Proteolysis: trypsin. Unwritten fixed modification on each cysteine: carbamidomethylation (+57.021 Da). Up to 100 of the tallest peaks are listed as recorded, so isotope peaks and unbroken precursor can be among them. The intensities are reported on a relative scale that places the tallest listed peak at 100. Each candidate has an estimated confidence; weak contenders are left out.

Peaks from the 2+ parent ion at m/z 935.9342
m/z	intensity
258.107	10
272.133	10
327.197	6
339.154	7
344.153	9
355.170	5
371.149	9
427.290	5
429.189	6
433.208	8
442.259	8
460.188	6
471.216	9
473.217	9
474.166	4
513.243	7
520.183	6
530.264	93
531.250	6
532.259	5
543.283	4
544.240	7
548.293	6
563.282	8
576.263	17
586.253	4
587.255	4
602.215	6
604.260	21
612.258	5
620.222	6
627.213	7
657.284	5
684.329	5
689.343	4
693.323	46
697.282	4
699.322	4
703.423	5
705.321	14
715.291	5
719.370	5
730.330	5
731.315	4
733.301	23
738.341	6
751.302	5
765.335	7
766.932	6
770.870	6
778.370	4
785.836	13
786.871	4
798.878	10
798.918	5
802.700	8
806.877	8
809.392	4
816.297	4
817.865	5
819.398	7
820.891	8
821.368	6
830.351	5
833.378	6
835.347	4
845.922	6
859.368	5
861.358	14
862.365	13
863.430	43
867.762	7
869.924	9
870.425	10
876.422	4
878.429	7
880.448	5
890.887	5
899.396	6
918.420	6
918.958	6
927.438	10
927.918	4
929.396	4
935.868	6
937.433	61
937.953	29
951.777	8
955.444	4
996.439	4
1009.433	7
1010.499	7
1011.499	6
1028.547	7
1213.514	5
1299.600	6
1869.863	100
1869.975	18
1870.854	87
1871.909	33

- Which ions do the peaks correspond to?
  530.264 → y5
1870.854 → precursor
693.323 → y6
863.430 → y8
733.301 → b6
604.260 → b5
576.263 → a5
861.358 → b7
862.365 → b7 iso1
272.133 → y2-NH3
473.217 → b4
433.208 → y4
1010.499 → y9
1011.499 → y9 iso1
715.291 → b6-H2O
586.253 → b5-H2O

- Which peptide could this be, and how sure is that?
  1. TLEEMEQFGLYPSGNR	99%

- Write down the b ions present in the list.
  b4, b5, b6 and b7.

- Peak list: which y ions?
  y4, y5, y6, y8 and y9.

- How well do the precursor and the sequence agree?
  We calculate m/z 935.9356, so the error is -1.5 ppm.